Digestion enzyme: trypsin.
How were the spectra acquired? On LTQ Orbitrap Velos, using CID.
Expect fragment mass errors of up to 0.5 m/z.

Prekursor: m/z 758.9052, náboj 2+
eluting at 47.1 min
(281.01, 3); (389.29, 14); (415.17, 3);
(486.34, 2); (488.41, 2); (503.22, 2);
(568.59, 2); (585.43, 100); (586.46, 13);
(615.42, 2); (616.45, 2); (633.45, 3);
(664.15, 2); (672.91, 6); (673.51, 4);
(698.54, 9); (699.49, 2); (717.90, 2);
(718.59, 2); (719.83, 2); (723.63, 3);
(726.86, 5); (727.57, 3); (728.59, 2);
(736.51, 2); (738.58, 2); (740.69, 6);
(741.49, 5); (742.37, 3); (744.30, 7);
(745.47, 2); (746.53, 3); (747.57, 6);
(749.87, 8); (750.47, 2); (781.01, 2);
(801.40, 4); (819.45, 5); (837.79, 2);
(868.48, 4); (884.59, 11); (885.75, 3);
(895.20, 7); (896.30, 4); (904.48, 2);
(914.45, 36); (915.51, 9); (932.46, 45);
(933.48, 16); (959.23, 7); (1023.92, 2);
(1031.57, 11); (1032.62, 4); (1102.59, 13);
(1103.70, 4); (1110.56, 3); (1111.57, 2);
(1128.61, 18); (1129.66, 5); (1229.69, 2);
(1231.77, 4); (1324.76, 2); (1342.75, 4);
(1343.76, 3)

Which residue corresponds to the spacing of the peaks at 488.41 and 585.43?
That is a gap of 97.02, so it matches proline (P) (residue mass 97.05).

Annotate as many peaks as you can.
y3 = 389.29, b4 = 415.17, b5 = 486.34, y4 = 488.41, y5 = 585.43, y5 isotope = 586.46, b6-H2O = 615.42, b6 = 633.45, y12 2+ = 672.91, y6 = 698.54, y6 isotope = 699.49, y13 2+ = 723.63, b7-H2O = 744.30, b7-H2O isotope = 745.47, prec-H2O 2+ = 749.87, b8-H2O = 801.40, b8 = 819.45, y8 = 884.59, y8 isotope = 885.75, a9 = 904.48, b9-H2O = 914.45, b9-H2O isotope = 915.51, b9 = 932.46, b9 isotope = 933.48, y9 = 1031.57, y9 isotope = 1032.62, y10 = 1102.59, y10 isotope = 1103.70, b11-H2O = 1110.56, b11 = 1128.61, b11 isotope = 1129.66, b12 = 1229.69, y11 = 1231.77, b13-H2O = 1324.76, b13 = 1342.75, b13 isotope = 1343.76

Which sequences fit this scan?
ATLEAM[Oxidation]EGLPVTIR
Certainty: 99%

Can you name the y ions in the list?
y3, y4, y5, y6, y8, y9, y10, y11, y12 and y13.

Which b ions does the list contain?
b4, b5, b6, b8, b9, b11, b12 and b13.

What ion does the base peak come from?
m/z: 585.43 | Ion: y5 | Description: the last 5 residues (PVTIR), charge 1+